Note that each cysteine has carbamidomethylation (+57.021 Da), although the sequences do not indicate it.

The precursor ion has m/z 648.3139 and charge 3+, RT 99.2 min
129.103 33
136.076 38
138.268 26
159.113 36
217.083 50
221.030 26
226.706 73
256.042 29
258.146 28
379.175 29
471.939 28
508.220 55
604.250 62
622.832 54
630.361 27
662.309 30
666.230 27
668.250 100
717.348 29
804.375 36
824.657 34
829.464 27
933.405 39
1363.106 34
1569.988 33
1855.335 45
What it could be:
1. EKFEILSVESLCEGM[Oxidation]R (fairly confident, 90%)
Formula: C82H135N21O29S2
Monoisotopic mass: 1941.9176 Da
Mass error: +1.2 ppm
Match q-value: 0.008
Protein: Protein RRP5 homolog (PDCD11, Q14690)
Position in protein: 70-85
Taxon: Homo sapiens
Residues the ladder does not order: E1-K2, F3-L11, G14-R16
Peak labels:
  379.18 y3
  508.22 y4
  668.25 y5
  258.15 b2
  604.25 y5-CH4SO
  933.41 y8-CH4SO

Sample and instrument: The sample was obtained from Homo sapiens. Recorded for this sample: strain: HEK293T; material: nuclear extract; extract: pull-down with biotinylated G4-containing core promoter DNA; treatment: TMPyP4; dose: 20 µM. Proteins were subjected to digestion with trypsin. The spectra come from Orbitrap Exploris 480, and fragmentation was by HCD.